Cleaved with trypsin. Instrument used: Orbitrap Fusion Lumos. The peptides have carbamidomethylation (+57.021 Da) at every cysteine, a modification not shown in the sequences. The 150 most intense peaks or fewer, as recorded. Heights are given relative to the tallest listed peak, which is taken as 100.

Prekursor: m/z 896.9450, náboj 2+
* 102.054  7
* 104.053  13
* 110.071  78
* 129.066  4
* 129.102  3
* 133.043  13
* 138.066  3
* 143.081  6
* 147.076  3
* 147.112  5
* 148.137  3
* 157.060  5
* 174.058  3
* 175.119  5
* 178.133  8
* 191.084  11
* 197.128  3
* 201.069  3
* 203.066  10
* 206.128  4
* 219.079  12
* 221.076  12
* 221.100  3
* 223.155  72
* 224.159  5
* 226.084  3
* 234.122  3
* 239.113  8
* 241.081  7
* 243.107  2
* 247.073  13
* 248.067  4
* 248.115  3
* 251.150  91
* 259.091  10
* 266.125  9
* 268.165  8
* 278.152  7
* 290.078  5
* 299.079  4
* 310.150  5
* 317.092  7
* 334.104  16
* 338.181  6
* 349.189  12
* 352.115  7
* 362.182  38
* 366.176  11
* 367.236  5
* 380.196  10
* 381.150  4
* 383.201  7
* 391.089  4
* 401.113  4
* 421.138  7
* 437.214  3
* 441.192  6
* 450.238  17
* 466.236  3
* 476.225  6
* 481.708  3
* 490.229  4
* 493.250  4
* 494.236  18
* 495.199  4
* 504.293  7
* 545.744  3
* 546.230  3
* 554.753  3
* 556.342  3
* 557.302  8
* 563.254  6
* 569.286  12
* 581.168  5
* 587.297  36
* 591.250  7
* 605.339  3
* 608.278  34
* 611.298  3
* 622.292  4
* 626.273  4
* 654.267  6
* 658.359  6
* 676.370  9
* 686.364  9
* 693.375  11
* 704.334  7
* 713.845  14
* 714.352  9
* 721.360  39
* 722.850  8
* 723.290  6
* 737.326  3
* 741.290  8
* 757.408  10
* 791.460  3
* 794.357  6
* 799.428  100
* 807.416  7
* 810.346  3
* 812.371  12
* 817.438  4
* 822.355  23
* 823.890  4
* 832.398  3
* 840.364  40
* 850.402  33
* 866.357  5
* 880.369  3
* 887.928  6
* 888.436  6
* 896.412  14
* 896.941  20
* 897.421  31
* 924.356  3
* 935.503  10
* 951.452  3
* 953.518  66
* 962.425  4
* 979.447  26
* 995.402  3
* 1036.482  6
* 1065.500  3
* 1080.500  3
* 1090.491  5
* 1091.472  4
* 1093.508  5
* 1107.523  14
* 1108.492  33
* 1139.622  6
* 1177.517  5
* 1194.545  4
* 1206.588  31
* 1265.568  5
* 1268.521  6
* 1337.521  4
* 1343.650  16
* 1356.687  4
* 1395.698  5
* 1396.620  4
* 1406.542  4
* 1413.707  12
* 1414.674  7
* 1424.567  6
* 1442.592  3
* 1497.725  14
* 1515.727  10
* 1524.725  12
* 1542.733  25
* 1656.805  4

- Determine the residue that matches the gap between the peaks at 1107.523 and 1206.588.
  Subtraction gives 99.065, which matches the residue mass of valine (V) (99.068).

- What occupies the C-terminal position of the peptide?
  Lysine, written K.

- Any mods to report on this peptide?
  No, there is none to report.

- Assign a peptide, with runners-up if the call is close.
  HLEGGCSVPVAVHTAMK
How sure: confident, 99%

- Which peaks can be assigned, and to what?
  251.150 -> b2; 110.071 -> Imm-H; 223.155 -> a2; 953.518 -> y9; 840.364 -> b8; 362.182 -> b3-18; 587.297 -> y5; 1206.588 -> b12; 1542.733 -> y15; 822.355 -> b8-18; 896.941 -> precursor(2+); 494.236 -> b5; 450.238 -> y4; 1343.650 -> b13; 1107.523 -> b11; 1497.725 -> b15-18; 713.845 -> b14-18(2+); 104.053 -> Imm-M; 133.043 -> Imm-C(cam); 812.371 -> a8; 569.286 -> y5-18; 1524.725 -> y15-18; 1413.707 -> y14; 349.189 -> y3; 935.503 -> y9-18; 757.408 -> y7; 1515.727 -> b15; 380.196 -> b3; 686.364 -> y6; 714.352 -> b14-18(2+) M+1; 239.113 -> internal HT; 722.850 -> b14(2+); 268.165 -> internal PVA; 741.290 -> b7; 102.054 -> Imm-E; 504.293 -> internal PVAVH; 278.152 -> y2; 654.267 -> b6; 1139.622 -> y11; 1036.482 -> b10; 441.192 -> internal HTAM; 887.928 -> precursor-18(2+); 723.290 -> b7-18; 888.436 -> precursor-18(2+) M+1; 338.181 -> internal VHT; 476.225 -> b5-18; 310.150 -> internal HTA; 147.112 -> y1; 224.159 -> a2 M+1; 1395.698 -> y14-18; 367.236 -> internal VPVA; 248.067 -> internal CS; 1356.687 -> y13; 626.273 -> a6; 823.890 -> b16(2+); 605.339 -> internal PVAVHT; 466.236 -> a5; 197.128 -> internal VP; 437.214 -> b4; 129.102 -> y1-18

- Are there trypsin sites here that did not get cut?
  The peptide contains none.

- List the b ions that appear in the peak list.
  b2, b3, b4, b5, b6, b7, b8, b10, b11, b12, b13, b14, b15 and b16.

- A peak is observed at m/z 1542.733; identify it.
  The annotation at m/z 1542.733 is y15, which stands for the last 15 residues (EGGCSVPVAVHTAMK), charge 1+.

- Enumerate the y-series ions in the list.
  y1, y2, y3, y4, y5, y6, y7, y9, y11, y13, y14 and y15.